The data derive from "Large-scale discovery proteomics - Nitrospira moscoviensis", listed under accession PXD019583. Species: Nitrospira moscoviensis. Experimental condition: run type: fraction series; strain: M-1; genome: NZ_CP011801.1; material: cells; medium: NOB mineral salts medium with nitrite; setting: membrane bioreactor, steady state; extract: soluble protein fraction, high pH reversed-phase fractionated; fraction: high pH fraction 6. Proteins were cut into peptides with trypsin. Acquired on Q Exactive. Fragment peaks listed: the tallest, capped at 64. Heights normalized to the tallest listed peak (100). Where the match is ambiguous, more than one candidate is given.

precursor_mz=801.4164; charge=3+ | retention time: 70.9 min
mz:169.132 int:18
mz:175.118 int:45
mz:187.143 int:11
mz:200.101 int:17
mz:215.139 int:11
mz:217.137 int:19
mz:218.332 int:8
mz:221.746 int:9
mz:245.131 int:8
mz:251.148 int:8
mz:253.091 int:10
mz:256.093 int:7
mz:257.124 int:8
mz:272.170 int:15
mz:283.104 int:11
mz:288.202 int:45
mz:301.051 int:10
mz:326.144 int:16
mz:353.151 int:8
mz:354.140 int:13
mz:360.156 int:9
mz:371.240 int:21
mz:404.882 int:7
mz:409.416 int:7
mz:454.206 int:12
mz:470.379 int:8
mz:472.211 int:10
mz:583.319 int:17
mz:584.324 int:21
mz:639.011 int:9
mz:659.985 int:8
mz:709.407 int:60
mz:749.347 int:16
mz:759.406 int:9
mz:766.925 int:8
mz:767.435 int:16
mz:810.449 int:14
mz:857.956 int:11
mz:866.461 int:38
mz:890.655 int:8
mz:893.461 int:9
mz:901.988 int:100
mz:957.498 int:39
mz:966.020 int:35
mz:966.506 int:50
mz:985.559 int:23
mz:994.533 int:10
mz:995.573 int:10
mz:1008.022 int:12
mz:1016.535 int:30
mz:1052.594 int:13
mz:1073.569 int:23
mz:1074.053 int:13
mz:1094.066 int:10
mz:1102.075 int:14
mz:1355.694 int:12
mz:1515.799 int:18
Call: AGAGNTQAQADLYRPASSILELR
Assignment confidence: 0.99
Formula: C102H168N32O35; Theoretical neutral mass: 2401.2350 Da; Mass error: -3.2 ppm; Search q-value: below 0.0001; Species: Nitrospira moscoviensis; Observed mass: 2401.227 Da; Order not shown by the fragments: A1-A3, Q9-A10, L12-R14, P15-E21
Marked peaks:
- y16^2, 901.988
- y12^2, 709.407
- y2, 288.202
- y1, 175.118
- y17-NH3^2, 957.498
- y15^2, 866.461
- y17^2, 966.020
- y18^2, 1016.535
- y9, 985.559
- y19^2, 1073.569
- y13-NH3, 1515.799
- b3, 200.101
- b15-NH3^2, 749.347
- y20^2, 1102.075
- b5-NH3, 354.140
- y18-NH3^2, 1008.022
- b6-H2O, 454.206
- y15-NH3^2, 857.956
- b6, 472.211
- y16-NH3^2, 893.461
- b4, 257.124
- b5-H2O, 353.151
- y13^2, 766.925